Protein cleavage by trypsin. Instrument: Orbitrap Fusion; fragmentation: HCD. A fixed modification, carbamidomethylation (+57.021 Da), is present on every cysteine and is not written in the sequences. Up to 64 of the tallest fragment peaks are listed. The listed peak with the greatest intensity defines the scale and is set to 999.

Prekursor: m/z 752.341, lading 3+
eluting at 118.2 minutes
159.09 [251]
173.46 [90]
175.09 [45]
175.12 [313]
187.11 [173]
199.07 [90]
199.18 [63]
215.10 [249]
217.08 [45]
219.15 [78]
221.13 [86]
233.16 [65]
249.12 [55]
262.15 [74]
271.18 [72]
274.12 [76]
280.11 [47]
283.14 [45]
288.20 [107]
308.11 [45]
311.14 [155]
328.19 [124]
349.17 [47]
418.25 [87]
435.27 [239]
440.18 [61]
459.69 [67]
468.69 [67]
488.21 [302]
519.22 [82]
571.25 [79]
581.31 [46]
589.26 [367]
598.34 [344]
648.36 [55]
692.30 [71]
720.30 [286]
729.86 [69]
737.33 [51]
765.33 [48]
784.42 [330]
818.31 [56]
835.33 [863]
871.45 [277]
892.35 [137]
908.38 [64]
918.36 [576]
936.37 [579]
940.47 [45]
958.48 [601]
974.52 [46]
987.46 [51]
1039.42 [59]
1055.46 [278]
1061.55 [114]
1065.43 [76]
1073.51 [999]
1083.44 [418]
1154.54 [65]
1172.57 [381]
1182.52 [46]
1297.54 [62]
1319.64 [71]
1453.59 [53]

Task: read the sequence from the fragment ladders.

The precursor's neutral mass is 2254.001 Da, given m/z 752.341 and charge 3+.

y ions, from the C-terminus, starting at water plus a proton (19.018):
y1 175.12: +156.10 = R
y2 288.20: +113.08 = L/I
y3 435.27: +147.07 = F
y4 598.34: +163.07 = Y
y5 784.42: +186.08 = W
y6 871.45: +87.03 = S
y7 958.48: +87.03 = S
y8 1073.51: +115.03 = D
y9 1172.57: +99.06 = V
y10 1319.64: +147.07 = F
From the last y ion up to MH+: 935.37 = residues left unassigned

Here is the b series, read from the N-terminus and starting from a proton (1.007):
b(n) 488.21: +487.20 = residues left unassigned
b(n) 589.26: +101.05 = T
b(n) 720.30: +131.04 = M
b(n) 835.33: +115.03 = D
b(n) 936.37: +101.04 = T
b(n) 1083.44: +147.07 = F
b(n) 1182.52: +99.08 = V
b(n) 1297.54: +115.02 = D

From these steps alone: {487.20}TMDTFVDSSWYFLR. Any L could be I.

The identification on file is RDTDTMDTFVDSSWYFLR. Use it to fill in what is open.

The gap of 487.20 is RDTD, calculated 487.203.
Calculated mass 2254.000 Da; observed 2254.001 Da.

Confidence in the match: 99%
Assigned peaks:
175.12 → y1
288.20 → y2
435.27 → y3
598.34 → y4
784.42 → y5
871.45 → y6
958.48 → y7
1073.51 → y8
1172.57 → y9
1319.64 → y10
488.21 → b4
589.26 → b5
720.30 → b6
835.33 → b7
936.37 → b8
468.69 → b8^2
1083.44 → b9
1182.52 → b10
1297.54 → b11
271.18 → y2-NH3
418.25 → y3-NH3
581.31 → y4-NH3
940.47 → y7-H2O
571.25 → b5-H2O
818.31 → b7-NH3
918.36 → b8-H2O
459.69 → b8-H2O^2
1065.43 → b9-H2O
1453.59 → b13-H2O
692.30 → a6
908.38 → a8
187.11 → internal VD-CO
199.07 → internal DT-H2O
215.10 → internal VD
217.08 → internal DT
221.13 → internal TF-CO
249.12 → internal TF
274.12 → internal SW
159.09 → Imm-W